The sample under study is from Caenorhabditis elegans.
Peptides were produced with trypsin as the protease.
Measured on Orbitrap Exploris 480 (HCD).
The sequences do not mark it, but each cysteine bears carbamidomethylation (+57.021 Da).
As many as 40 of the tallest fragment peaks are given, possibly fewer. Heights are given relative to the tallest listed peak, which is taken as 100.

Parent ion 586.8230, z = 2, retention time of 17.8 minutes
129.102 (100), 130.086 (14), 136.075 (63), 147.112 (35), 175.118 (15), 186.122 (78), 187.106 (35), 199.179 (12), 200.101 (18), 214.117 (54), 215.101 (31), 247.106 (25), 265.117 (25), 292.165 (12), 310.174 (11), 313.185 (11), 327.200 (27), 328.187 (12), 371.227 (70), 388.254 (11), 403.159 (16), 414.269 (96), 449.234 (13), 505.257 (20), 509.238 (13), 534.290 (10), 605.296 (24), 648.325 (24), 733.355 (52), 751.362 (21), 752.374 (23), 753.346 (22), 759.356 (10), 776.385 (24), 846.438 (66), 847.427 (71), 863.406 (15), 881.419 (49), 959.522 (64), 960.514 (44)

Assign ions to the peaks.
y1 175.118 | a2 186.122 | b2 214.117 | b3-17 310.174 | b3 327.200 | y5 605.296 | y6 733.355 | y7 846.438 | y8 959.522

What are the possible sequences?
NVIIQSQQSR - secure, 99%

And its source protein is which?
Prion-like-(Q/N-rich)-domain-bearing protein (pqn-53, Q21793), residues 220 to 229.